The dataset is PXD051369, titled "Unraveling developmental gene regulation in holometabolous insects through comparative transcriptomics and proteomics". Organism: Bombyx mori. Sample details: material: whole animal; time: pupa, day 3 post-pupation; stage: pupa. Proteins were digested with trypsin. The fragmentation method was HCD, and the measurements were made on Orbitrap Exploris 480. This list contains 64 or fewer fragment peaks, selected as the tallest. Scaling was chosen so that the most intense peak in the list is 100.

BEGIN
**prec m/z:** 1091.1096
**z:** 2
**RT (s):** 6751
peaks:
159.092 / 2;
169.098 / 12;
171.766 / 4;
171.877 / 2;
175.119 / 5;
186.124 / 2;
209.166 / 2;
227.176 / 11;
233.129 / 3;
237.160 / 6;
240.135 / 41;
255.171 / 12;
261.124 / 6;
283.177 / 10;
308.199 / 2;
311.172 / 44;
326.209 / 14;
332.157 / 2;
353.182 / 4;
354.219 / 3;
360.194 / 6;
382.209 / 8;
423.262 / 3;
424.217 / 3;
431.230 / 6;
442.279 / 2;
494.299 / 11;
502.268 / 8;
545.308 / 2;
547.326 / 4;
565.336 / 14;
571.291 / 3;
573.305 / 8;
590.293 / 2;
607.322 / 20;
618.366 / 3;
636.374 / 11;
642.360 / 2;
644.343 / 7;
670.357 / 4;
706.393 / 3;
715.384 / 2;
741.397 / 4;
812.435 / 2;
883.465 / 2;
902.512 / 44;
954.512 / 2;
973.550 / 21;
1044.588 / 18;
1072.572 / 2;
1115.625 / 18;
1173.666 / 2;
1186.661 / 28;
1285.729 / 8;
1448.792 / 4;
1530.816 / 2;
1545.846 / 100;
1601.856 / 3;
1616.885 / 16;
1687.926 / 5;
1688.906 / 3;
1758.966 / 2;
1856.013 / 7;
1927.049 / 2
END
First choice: (+42.01)-LVAPAAAPYVAAAAPVVPTYAR
Certainty: moderate
Observed mass: 2180.205 Da
Marked peaks:
- 169.098: internal AP
- 175.119: y1
- 227.176: a2
- 233.129: internal PY-CO
- 237.160: b2-H2O
- 240.135: internal APA
- 255.171: b2
- 261.124: internal PY
- 308.199: b3-H2O
- 311.172: internal APAA
- 326.209: b3
- 360.194: internal PYV
- 423.262: b4
- 431.230: internal APYV
- 494.299: b5
- 502.268: internal PYVAA
- 547.326: b6-H2O
- 565.336: b6
- 571.291: internal PAAAPY
- 573.305: internal PYVAAA
- 590.293: y5-NH3
- 607.322: y5
- 618.366: b7-H2O
- 636.374: b7
- 706.393: y6
- 902.512: y8
- 973.550: y9
- 1044.588: y10
- 1115.625: y11
- 1186.661: y12
- 1285.729: y13
- 1448.792: y14
- 1545.846: y15
- 1616.885: y16
- 1687.926: y17
- 1758.966: y18
- 1856.013: y19
- 1927.049: y20